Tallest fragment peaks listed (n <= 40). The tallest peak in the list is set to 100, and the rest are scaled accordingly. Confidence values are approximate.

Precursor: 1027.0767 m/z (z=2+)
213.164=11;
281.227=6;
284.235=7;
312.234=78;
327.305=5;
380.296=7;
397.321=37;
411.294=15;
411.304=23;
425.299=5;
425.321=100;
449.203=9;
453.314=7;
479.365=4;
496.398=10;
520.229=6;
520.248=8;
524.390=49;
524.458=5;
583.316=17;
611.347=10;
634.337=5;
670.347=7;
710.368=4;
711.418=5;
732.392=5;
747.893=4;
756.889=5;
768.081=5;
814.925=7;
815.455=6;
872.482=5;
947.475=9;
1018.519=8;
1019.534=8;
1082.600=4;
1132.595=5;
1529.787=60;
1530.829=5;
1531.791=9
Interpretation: VIVLVPTAELASQVLANC[Carbamidomethyl]R
Assignment confidence: highly likely
Mods: carbamidomethylation on C18; Molecular formula: C90H157N25O27S; Backbone bonds with an ion: 9 of 18; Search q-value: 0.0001; Residues whose order the peaks leave open: V1-I2, P6-L10, S12-Q13, V14-L15, N17-R19
What each peak is:
213.164,b2
284.235,a3
312.234,b3
397.321,a4
425.321,b4
449.203,y3
520.229,y4
524.390,b5
583.316,internal PTAELA
732.392,y6
756.889,y14-NH3²⁺
814.925,y15²⁺
947.475,y8
1018.519,y9
1529.787,y14

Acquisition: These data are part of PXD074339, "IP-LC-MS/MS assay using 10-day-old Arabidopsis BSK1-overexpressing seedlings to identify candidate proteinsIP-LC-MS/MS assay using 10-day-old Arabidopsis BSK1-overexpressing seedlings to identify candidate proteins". Species: Arabidopsis thaliana. The sample: material: seedlings; time: 10 days; extract: anti-GFP immunoprecipitation. Enzymatic digestion was performed using trypsin. Instrument: timsTOF Pro; fragmentation: CID.